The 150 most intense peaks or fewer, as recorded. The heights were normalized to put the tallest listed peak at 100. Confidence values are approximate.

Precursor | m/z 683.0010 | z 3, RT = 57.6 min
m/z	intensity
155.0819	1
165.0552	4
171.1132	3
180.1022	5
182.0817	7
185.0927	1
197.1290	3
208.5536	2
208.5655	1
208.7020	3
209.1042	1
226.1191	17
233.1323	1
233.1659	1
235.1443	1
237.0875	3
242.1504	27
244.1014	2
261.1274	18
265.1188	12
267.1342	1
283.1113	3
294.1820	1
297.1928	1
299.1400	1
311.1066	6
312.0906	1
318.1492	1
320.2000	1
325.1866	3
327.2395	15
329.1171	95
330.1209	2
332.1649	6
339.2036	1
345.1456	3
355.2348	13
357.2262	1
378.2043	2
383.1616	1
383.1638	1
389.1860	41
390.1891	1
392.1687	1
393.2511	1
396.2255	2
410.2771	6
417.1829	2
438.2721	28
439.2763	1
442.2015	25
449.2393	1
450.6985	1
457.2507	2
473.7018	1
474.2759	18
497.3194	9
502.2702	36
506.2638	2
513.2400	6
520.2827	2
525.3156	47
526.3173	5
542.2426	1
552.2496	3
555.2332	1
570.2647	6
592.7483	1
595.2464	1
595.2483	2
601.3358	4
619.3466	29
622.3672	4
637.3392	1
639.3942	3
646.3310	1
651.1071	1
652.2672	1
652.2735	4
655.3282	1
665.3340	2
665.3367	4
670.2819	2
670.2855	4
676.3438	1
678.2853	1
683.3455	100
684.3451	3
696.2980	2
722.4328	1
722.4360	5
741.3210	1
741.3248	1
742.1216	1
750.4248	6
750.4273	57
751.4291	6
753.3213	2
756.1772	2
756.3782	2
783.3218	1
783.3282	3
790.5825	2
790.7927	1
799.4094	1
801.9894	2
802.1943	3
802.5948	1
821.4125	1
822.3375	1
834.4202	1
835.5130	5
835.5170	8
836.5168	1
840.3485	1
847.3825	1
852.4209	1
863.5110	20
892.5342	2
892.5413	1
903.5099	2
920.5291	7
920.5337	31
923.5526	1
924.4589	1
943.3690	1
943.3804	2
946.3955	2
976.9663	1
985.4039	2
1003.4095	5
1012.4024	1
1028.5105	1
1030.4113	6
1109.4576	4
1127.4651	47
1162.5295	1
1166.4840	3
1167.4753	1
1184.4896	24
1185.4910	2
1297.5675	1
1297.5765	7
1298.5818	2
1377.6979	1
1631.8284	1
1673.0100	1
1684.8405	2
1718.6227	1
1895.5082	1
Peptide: RLSPAPQLGPSSDAHTSYY
Confidence in the match: high, 99%
Formula: C90H135N25O30; Calculated mass: 2045.9807 Da; Mass error: +0.2 ppm; Share of listed intensity explained: 24%; Bond coverage: 12 of 18; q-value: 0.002; Organism: Homo sapiens; Neutral mass: 2045.981 Da
Assigned peaks: 1127.4651 y10 | 525.3156 b5 | 1184.4896 y11 | 863.5110 b8 | 497.3194 a5 | 835.5170 a8 | 182.0817 y1 | 920.5291 b9 | 750.4248 b7 | 751.4291 b7 iso1 | 1030.4113 y9 | 526.3173 b5 iso1 | 622.3672 b6 | 1109.4576 y10-18 | 652.2735 y5-18 | 1166.4840 y11-18 | 345.1456 y2 | 1684.8405 b17-18 | 943.3804 y8 | 903.5099 b9-17 | 595.2483 internal PSSDAH | 396.2255 internal PQLG | 1185.4910 y11 iso1 | 670.2819 y5 | 892.5342 a9 | 357.2262 b3 | 924.4589 b18-18(2+) | 1297.5675 y12 | 741.3210 y6 | 722.4328 a7 | 836.5168 a8 iso1 | 339.2036 internal PQL | 799.4094 b16-18(2+) | 1012.4024 y9-18 | 592.7483 y11(2+) | 1377.6979 b14 | 555.2332 y10-18(2+)

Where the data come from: Sample source (organism): Homo sapiens. The sample: material: lung tumor tissue; clinical group: non-small cell lung carcinoma; extract: MHC class I immunoprecipitation (W6/32), eluted peptides. Prep note: protease digestion skipped. The mass spectrometer used for acquisition was orbitrap.